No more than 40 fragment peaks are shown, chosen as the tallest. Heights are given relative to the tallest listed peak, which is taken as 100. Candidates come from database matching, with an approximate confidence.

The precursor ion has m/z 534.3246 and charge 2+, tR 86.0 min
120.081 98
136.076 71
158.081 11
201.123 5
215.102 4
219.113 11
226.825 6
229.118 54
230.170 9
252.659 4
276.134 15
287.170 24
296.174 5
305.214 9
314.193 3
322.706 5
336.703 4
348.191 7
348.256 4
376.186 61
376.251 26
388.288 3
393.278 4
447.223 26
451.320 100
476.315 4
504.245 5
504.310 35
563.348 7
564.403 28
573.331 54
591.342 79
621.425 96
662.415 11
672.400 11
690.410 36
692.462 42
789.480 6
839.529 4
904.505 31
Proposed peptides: {"IDAFGLK[TMTpro]": 0.65, "IDFAGLK[TMTpro]": 0.25}
The peaks leave doubt about the order of one residue pair.
Measured neutral mass: 1066.635 Da
Marked peaks for the first candidate:
ion	m/z
Imm-F	120.081
a2	201.123
internal AF	219.113
b2	229.118
internal AFG	276.134
intact tag	305.214
b4	447.223
y1	451.320
b5	504.245
y2	564.403
y3	621.425
y5	839.529

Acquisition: The proteins underwent trypsin digestion. Instrument of acquisition: Orbitrap Fusion Lumos.